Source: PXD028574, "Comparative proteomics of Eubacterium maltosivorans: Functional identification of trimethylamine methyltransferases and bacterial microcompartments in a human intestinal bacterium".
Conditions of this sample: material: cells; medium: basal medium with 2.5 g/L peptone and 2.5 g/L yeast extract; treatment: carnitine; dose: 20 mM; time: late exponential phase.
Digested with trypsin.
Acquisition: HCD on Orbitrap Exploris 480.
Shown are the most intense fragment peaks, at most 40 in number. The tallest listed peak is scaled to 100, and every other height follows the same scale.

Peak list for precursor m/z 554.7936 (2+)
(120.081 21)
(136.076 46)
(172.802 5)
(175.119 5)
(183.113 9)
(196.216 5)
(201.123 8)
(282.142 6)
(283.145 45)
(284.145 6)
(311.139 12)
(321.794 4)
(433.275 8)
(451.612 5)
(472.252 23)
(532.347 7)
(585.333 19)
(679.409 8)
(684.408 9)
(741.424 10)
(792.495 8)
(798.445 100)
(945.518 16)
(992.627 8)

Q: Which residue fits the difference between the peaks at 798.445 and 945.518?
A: Observed difference: 147.073. Matching residue: phenylalanine (F). Residue mass: 147.068.

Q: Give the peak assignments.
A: 175.12 (y1 +R), 472.25 (y4 +PAE), 585.33 (y5 +I), 684.41 (y6 +V), 741.42 (y7 +G), 798.45 (y8 +G), 945.52 (y9 +F), 311.14 (b2 +YF), 283.15 (a2), 120.08 (imm F), 136.08 (imm Y)

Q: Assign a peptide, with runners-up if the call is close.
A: YFGGVIPAER
Probability: 0.99
Apparently also in the isolation window: EVAANGESILFVGTKK/3 at m/z 554.97, with 433.28 (y4), 532.35 (y5), 679.41 (y6), 792.50 (y7)